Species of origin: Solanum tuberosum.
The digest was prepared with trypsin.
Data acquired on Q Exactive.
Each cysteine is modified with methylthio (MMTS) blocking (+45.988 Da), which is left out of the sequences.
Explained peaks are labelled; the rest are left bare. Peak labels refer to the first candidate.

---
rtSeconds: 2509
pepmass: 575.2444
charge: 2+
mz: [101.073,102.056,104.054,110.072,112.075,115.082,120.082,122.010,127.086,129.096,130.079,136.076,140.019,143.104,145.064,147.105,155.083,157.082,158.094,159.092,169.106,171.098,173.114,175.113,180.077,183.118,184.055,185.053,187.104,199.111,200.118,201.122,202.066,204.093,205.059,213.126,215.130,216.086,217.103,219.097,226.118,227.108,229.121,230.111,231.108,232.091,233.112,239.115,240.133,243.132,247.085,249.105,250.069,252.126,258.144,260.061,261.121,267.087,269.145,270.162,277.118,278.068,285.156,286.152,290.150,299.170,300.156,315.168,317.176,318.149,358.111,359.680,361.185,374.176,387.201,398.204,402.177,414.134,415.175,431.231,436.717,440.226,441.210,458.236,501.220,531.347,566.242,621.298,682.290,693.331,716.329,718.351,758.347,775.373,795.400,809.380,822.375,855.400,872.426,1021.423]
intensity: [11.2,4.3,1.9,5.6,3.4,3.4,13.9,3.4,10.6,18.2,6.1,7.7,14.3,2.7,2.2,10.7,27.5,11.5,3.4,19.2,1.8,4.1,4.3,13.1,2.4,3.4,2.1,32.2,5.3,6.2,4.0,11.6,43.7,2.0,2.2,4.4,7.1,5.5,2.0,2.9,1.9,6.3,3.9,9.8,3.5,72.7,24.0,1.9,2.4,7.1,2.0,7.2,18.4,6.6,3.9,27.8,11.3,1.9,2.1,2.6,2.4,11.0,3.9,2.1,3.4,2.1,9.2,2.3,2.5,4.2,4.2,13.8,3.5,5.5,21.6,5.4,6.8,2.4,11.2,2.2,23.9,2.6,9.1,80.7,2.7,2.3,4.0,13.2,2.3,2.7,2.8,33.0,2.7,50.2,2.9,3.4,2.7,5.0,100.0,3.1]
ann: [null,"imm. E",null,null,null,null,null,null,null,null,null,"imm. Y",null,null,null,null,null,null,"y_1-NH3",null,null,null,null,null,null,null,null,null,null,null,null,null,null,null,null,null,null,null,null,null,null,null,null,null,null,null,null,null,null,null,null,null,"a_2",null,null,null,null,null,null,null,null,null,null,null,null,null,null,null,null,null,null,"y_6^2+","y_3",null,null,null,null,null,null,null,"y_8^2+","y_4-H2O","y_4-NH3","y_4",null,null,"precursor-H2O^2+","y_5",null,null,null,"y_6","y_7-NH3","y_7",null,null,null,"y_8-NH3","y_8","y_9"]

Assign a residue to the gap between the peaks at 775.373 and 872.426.
The gap is 97.053, which matches proline (P), residue mass 97.053.

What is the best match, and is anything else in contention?
QCPGPYPEGR, probability 0.99

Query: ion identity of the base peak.
Ion: y_8. m/z: 872.426. Corresponds to the last 8 residues (PGPYPEGR), charge 1+.

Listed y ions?
y3, y4, y5, y6, y7, y8 and y9.